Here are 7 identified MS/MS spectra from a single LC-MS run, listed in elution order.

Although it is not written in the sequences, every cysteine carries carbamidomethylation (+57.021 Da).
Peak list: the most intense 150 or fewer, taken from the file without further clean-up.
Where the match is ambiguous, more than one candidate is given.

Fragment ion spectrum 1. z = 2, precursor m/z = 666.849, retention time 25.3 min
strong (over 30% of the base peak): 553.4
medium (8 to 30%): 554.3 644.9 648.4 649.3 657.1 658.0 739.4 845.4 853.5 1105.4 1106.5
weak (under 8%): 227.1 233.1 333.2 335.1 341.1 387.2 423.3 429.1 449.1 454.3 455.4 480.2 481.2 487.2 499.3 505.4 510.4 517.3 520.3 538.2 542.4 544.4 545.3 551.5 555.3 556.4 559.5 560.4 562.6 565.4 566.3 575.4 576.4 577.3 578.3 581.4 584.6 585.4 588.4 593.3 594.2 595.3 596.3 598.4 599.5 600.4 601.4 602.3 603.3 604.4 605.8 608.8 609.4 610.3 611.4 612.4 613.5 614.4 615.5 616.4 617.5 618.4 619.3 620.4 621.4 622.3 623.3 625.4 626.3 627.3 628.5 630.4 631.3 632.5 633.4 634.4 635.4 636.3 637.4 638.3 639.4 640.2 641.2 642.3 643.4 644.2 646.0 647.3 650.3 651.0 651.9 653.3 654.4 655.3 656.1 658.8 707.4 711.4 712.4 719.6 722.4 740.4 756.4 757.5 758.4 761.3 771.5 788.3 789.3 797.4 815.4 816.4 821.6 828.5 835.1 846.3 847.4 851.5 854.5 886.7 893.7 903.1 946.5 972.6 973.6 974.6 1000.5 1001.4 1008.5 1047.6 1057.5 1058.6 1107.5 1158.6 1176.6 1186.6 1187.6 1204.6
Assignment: RETPAAINFGEK (confident)
Fragment matches: 333.2 y3, 480.2 y4, 594.2 y5, 707.4 y6, 946.5 y9, 626.3 b6, 739.4 b7, 853.5 b8, 1000.5 b9, 1057.5 b10, 1186.6 b11, 577.3 y5-NH3, 711.4 a7, 658.0 p-H2O 2+, 481.2 y4 isotope, 578.3 y5-NH3 isotope, 595.3 y5 isotope, 740.4 b7 isotope, 854.5 b8 isotope, 1001.4 b9 isotope, 1058.6 b10 isotope, 1187.6 b11 isotope

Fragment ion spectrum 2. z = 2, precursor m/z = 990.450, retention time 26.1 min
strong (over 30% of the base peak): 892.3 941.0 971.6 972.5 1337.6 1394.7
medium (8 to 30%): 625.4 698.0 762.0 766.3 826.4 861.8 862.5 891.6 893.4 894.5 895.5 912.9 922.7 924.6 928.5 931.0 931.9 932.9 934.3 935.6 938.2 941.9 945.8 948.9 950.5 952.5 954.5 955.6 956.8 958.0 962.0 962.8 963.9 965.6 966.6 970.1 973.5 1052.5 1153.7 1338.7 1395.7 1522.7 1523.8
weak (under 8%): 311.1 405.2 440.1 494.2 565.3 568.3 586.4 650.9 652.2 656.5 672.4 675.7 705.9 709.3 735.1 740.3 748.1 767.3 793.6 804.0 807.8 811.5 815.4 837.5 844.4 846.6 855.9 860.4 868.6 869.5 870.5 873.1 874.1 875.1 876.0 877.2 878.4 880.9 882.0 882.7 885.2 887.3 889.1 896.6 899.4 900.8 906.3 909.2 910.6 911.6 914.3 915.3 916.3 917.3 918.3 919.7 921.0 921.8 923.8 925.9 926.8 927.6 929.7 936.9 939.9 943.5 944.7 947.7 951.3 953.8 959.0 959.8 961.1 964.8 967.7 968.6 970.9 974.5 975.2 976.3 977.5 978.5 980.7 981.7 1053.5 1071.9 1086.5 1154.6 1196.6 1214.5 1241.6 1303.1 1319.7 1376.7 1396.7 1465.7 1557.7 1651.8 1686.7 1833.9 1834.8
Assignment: EQAEGAGPSTSAGAGGSAAEFK (confident)
Fragment matches: 494.2 y4, 565.3 y5, 709.3 y7, 766.3 y8, 837.5 y9, 894.5 y10, 965.6 y11, 1052.5 y12, 1153.7 y13, 1337.6 y15, 1394.7 y16, 698.0 y16 2+, 1465.7 y17, 1522.7 y18, 762.0 y18 2+, 1651.8 y19, 826.4 y19 2+, 861.8 y20 2+, 586.4 b6, 740.3 b8, 928.5 b10, 1086.5 b12, 1214.5 b14, 1557.7 b19, 1686.7 b20, 1319.7 y15-H2O, 1376.7 y16-H2O, 311.1 b3-H2O, 440.1 b4-H2O, 568.3 b6-H2O, 625.4 b7-H2O, 1196.6 b14-H2O, 767.3 y8 isotope, 895.5 y10 isotope, 929.7 b10 isotope, 966.6 y11 isotope, 1053.5 y12 isotope, 1154.6 y13 isotope, 1338.7 y15 isotope, 1395.7 y16 isotope, 1523.8 y18 isotope

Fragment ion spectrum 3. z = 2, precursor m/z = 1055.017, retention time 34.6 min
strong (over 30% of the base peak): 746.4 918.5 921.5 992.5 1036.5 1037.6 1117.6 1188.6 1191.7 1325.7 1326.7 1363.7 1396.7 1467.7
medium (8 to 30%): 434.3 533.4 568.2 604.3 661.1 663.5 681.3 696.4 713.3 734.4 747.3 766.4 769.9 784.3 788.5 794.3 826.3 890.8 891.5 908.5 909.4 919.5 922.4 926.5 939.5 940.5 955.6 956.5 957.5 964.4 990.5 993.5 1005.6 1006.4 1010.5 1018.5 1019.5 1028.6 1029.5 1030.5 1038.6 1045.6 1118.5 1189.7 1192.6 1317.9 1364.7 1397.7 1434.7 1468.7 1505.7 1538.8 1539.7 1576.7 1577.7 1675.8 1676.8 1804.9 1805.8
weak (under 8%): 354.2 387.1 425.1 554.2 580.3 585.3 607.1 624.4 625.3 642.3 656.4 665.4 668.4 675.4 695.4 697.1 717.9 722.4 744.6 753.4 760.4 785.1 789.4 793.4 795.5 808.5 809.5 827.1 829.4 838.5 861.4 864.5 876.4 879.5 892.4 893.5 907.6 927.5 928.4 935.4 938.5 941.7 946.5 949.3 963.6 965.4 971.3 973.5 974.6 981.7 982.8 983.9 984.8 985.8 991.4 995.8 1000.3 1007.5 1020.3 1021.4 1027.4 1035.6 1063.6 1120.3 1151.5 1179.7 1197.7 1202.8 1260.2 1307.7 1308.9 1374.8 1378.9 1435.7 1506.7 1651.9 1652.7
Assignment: AQEELAAAHAAQGDAAAVESAK (confident)
Fragment matches: 434.3 y4, 533.4 y5, 604.3 y6, 675.4 y7, 746.4 y8, 861.4 y9, 918.5 y10, 1117.6 y12, 1188.6 y13, 1325.7 y14, 663.5 y14 2+, 1396.7 y15, 1467.7 y16, 734.4 y16 2+, 1538.8 y17, 769.9 y17 2+, 1651.9 y18, 955.6 y20 2+, 642.3 b6, 713.3 b7, 784.3 b8, 921.5 b9, 992.5 b10, 1063.6 b11, 1191.7 b12, 1363.7 b14, 1434.7 b15, 1505.7 b16, 1576.7 b17, 1675.8 b18, 1804.9 b19, 1029.5 y11-NH3, 1307.7 y14-H2O, 554.2 b5-NH3, 624.4 b6-H2O, 625.3 b6-NH3, 695.4 b7-H2O, 696.4 b7-NH3, 766.4 b8-H2O, 974.6 b10-H2O, 893.5 a9, 964.4 a10, 1035.6 a11, 747.3 y8 isotope, 919.5 y10 isotope, 922.4 b9 isotope, 993.5 b10 isotope, 1030.5 y11-NH3 isotope, 1118.5 y12 isotope, 1189.7 y13 isotope, 1192.6 b12 isotope, 1326.7 y14 isotope, 1364.7 b14 isotope, 1397.7 y15 isotope, 1435.7 b15 isotope, 1468.7 y16 isotope, 1506.7 b16 isotope, 1539.7 y17 isotope, 1577.7 b17 isotope, 1676.8 b18 isotope, 1805.8 b19 isotope

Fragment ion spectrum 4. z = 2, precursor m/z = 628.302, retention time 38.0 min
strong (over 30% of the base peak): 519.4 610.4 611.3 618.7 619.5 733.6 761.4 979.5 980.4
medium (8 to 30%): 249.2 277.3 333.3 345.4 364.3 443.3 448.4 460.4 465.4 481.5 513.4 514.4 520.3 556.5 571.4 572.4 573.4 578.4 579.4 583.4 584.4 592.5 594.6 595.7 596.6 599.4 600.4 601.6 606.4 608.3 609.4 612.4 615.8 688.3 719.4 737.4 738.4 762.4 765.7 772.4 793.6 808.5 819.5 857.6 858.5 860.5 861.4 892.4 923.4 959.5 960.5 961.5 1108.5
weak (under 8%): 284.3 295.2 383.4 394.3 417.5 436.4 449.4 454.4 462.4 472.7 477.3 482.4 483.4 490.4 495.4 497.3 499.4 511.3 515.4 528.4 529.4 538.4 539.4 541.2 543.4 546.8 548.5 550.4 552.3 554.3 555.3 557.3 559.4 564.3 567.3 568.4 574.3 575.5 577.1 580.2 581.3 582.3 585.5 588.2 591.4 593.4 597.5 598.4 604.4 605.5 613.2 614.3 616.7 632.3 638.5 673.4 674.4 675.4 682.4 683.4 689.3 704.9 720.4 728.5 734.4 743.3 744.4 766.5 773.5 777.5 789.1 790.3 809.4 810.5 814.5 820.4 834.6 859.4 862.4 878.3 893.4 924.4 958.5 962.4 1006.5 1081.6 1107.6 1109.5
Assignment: LYSMEIADGTR (confident)
Fragment matches: 333.3 y3, 448.4 y4, 519.4 y5, 632.3 y6, 761.4 y7, 892.4 y8, 979.5 y9, 277.3 b2, 364.3 b3, 737.4 b6, 808.5 b7, 923.4 b8, 1081.6 b10, 743.3 y7-H2O, 961.5 y9-H2O, 606.4 b5-H2O, 719.4 b6-H2O, 249.2 a2, 619.5 p-H2O 2+, 449.4 y4 isotope, 520.3 y5 isotope, 720.4 b6-H2O isotope, 738.4 b6 isotope, 762.4 y7 isotope, 809.4 b7 isotope, 893.4 y8 isotope, 924.4 b8 isotope

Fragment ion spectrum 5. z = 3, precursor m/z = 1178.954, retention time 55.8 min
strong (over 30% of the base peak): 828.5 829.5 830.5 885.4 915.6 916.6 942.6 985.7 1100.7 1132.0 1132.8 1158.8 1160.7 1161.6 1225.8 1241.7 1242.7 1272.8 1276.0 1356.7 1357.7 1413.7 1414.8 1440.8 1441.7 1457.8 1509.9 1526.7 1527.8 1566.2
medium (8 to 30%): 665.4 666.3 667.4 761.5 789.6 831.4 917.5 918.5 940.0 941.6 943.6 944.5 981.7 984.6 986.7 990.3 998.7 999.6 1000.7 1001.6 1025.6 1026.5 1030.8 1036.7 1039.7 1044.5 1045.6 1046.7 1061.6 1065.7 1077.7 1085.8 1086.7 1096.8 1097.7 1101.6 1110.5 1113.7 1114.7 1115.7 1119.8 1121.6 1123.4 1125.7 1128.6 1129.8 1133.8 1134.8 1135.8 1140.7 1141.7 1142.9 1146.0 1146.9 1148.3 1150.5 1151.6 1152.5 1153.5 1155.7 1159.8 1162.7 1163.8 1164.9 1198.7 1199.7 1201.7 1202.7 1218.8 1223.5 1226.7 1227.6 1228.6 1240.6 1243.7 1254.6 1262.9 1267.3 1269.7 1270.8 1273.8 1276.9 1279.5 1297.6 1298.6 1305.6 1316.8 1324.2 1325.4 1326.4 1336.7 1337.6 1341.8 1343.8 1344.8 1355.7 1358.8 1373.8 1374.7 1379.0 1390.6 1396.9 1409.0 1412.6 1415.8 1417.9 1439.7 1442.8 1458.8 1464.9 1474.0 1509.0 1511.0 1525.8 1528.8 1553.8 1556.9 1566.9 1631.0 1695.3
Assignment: EGEVVEIEVPKPTGGVSAVTVNAATDPVSLAIEEK (confident)
Fragment matches: 789.6 y7, 985.7 y9, 1100.7 y10, 1201.7 y11, 1272.8 y12, 1343.8 y13, 1457.8 y14, 1556.9 y15, 829.5 y16 2+, 1163.8 y24 2+, 885.4 b8, 984.6 b9, 990.3 b20 2+, 1039.7 b21 2+, 1096.8 b22 2+, 1324.2 b27 2+, 1373.8 b28 2+, 1474.0 b30 2+, 1566.2 b32 2+, 1276.0 b26 2+ or y26 2+, 986.7 y9 isotope, 1101.6 y10 isotope, 1202.7 y11 isotope, 1273.8 y12 isotope, 1344.8 y13 isotope, 1458.8 y14 isotope

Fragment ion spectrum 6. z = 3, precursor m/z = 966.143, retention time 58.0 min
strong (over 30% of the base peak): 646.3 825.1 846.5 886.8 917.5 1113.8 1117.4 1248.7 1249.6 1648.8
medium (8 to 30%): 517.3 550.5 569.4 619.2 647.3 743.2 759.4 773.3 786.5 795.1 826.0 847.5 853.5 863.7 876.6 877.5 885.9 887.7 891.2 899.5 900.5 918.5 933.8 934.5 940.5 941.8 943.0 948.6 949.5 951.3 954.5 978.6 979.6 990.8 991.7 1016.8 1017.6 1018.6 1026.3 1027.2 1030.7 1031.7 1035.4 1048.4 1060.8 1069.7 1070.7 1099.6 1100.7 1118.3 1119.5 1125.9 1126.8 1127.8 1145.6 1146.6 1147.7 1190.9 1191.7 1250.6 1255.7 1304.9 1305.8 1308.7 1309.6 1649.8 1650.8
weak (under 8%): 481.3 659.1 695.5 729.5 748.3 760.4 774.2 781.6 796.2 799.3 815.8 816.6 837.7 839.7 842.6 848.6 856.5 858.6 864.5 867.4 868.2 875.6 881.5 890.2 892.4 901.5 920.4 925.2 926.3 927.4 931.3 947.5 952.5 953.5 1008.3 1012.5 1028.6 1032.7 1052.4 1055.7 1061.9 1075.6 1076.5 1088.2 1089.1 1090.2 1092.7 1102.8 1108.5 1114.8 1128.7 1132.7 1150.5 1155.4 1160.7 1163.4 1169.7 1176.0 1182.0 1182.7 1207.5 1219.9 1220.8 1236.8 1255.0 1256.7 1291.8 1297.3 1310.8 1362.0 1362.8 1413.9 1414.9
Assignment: RPITINFGMSMPGWYDIASLEEVNR (confident)
Fragment matches: 517.3 y4, 646.3 y5, 759.4 y6, 846.5 y7, 917.5 y8, 1145.6 y10, 1308.7 y11, 1648.8 y14, 825.1 y14 2+, 695.5 b6, 842.6 b7, 1248.7 b11, 795.1 b14 2+, 876.6 b15 2+, 1026.3 b18 2+, 1069.7 b19 2+, 1190.9 b21 2+, 1304.9 b23 2+, 900.5 y8-NH3, 1099.6 b10-H2O, 899.5 b8 or y8-H2O, 1030.7 y9 or b9, 647.3 y5 isotope, 760.4 y6 isotope, 847.5 y7 isotope, 918.5 y8 isotope, 1100.7 b10-H2O isotope, 1146.6 y10 isotope, 1249.6 b11 isotope, 1309.6 y11 isotope, 1649.8 y14 isotope

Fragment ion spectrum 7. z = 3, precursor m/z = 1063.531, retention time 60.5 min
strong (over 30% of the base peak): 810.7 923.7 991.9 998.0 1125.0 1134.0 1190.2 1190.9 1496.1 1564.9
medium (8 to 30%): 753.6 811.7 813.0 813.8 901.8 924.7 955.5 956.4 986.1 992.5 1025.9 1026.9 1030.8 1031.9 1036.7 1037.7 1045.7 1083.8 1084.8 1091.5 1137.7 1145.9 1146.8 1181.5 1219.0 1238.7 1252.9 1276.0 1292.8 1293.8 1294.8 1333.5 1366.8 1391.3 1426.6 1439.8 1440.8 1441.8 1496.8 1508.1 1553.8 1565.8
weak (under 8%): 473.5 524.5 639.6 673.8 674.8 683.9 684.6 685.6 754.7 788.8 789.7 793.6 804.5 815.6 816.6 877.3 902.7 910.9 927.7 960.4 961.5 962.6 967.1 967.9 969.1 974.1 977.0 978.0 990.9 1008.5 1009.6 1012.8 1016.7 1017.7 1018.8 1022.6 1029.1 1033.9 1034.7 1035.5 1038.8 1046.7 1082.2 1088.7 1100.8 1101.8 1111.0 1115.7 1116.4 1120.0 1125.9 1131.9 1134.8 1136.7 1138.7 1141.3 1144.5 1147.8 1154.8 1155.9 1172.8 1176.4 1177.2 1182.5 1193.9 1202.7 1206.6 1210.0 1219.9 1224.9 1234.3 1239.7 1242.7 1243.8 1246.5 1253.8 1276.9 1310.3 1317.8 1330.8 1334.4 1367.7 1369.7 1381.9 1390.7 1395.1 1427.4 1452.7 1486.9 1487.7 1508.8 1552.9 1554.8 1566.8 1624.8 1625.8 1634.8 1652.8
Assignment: VVPLFETLDDLHNAPGTMTTLLGNDWYR (confident)
Fragment matches: 524.5 y3, 639.6 y4, 753.6 y5, 810.7 y6, 923.7 y7, 1036.7 y8, 1137.7 y9, 1238.7 y10, 813.0 y14 2+, 1145.9 y20 2+, 1252.9 y22 2+, 1496.1 y26 2+, 1564.9 b14, 1134.0 b21 2+, 1190.2 b22 2+, 1219.0 b23 2+, 1276.0 b24 2+, 1333.5 b25 2+, 1426.6 b26 2+, 1508.1 b27 2+, 901.8 b17-H2O 2+, 1125.0 b21-H2O 2+, 1181.5 b22-H2O 2+, 1030.8 y18 2+ or y27 3+, 754.7 y5 isotope, 811.7 y6 isotope, 924.7 y7 isotope, 1037.7 y8 isotope, 1138.7 y9 isotope, 1239.7 y10 isotope, 1565.8 b14 isotope

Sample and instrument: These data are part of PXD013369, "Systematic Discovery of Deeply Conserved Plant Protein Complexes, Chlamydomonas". The sample was obtained from Chlamydomonas reinhardtii. Sample details: run type: fraction series; material: whole cells; fraction: 50. Enzymatic digestion was performed using trypsin. Ions fragmented via CID. Low-resolution MS/MS; allow 0.5 m/z on fragment masses.